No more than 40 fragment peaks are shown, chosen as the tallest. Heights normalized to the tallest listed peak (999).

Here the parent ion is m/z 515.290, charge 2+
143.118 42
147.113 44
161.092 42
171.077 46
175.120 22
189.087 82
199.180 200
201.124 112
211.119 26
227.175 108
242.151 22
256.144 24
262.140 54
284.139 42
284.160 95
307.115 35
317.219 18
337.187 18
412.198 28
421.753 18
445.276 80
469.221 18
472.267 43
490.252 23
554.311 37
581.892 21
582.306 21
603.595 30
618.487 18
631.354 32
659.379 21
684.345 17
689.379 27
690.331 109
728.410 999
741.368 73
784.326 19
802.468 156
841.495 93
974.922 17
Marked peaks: 147.11 = y1 +K, 317.22 = y3 +GL, 445.28 = y4 +Q, 631.35 = y5 +W, 728.41 = y6 +P, 841.50 = y7 +L, 189.09 = b2 +TS, 171.08 = b2-H2O, 284.16 = b3-H2O, 161.09 = a2, 201.12 = int(SL), 256.14 = int(PW-CO), 284.14 = int(PW), 412.20 = int(PWQ), 469.22 = int(PWQG), 582.31 = int(PWQGL)
Best hit: TSLPWQGLK (confidence 0.99)
Modified residues: none | Calculated monoisotopic mass: 1028.5655 Da | Intensity explained: 61% | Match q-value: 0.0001 | Protein: Casein kinase I isoform alpha (Csnk1a1, Q8BK63) | Taxon: Mus musculus | Precursor neutral mass: 1028.565 Da

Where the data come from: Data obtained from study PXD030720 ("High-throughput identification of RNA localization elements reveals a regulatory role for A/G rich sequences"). The sample was obtained from Mus musculus. Sample conditions: material: RNA pull-down eluate from differentiated neuronal cell lysate; extract: desthiobiotinylated RNA affinity purification. Cleaved with trypsin. Instrument: Q Exactive HF. Note that fragments of known charge are reported as if singly charged.